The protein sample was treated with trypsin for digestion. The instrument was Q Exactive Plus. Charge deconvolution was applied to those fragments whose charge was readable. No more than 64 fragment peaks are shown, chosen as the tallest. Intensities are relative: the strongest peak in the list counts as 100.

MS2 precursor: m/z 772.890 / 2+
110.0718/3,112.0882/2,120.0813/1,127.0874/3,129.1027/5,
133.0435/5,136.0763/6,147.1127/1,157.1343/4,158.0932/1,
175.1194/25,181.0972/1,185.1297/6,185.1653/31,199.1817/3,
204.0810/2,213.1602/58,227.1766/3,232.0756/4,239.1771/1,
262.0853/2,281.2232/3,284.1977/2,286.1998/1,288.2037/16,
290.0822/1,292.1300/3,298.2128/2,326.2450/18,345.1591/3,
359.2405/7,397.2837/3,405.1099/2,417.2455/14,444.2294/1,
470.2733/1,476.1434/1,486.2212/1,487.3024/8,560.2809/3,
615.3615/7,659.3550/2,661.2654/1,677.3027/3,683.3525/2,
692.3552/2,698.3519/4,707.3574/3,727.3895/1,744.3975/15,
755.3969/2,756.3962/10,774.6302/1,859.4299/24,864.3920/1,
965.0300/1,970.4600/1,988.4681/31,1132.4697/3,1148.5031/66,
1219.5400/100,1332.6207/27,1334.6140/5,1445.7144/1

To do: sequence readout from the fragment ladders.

For precursor m/z 772.890 and charge 2+: neutral mass 1543.765 Da.

y series, read from the C-terminus, beginning at water plus a proton (19.018):
y1 175.1194: +156.1016 = R
y2 288.2037: +113.0843 = L/I
y3 359.2405: +71.0368 = A
y4 487.3024: +128.0619 = Q
y5 615.3615: +128.0591 = Q
y6 744.3975: +129.0360 = E
y7 859.4299: +115.0324 = D
y8 988.4681: +129.0382 = E
y9 1148.5031: +160.0350 = C(+57.02)
y10 1219.5400: +71.0369 = A
y11 1332.6207: +113.0807 = L/I
y12 1445.7144: +113.0937 = L/I
Last y -> MH+ (whole peptide): 99.06 = V

Start at 1.007 (a proton) and follow the b series from the N-terminus:
b2 213.1602: +212.1529 = a gap, perhaps L/I + V
b3 326.2450: +113.0848 = L/I
b4 397.2837: +71.0387 = A

Peptide: VLIAC[+57.0215]EDEQQAIR | calculated mass: 1543.766 Da. The masses do not tell L from I, so that choice is not read from the ladders.

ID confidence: very high, 99%
Fragment ions: {"y1": 175.1194, "y2": 288.2037, "y3": 359.2405, "y4": 487.3024, "y5": 615.3615, "y6": 744.3975, "y7": 859.4299, "y8": 988.4681, "y9": 1148.5031, "y10": 1219.5400, "y11": 1332.6207, "y12": 1445.7144, "b2": 213.1602, "b3": 326.2450, "b4": 397.2837, "y1-NH3": 158.0932, "y4-NH3": 470.2733, "y8-H2O": 970.4600, "y8-NH3++": 486.2212, "a2": 185.1653, "internal IA-CO": 157.1343, "internal IA": 185.1297, "internal LI-CO": 199.1817, "internal AC[+57.0215]-CO": 204.0810, "internal LI": 227.1766, "internal AC[+57.0215]": 232.0756, "internal C[+57.0215]E-CO": 262.0853, "internal C[+57.0215]E": 290.0822, "internal LIA": 298.2128, "internal IAC[+57.0215]": 345.1591, "internal C[+57.0215]ED": 405.1099, "internal AC[+57.0215]ED": 476.1434, "immonium R-NH3": 112.0882, "immonium C(cam)": 133.0435}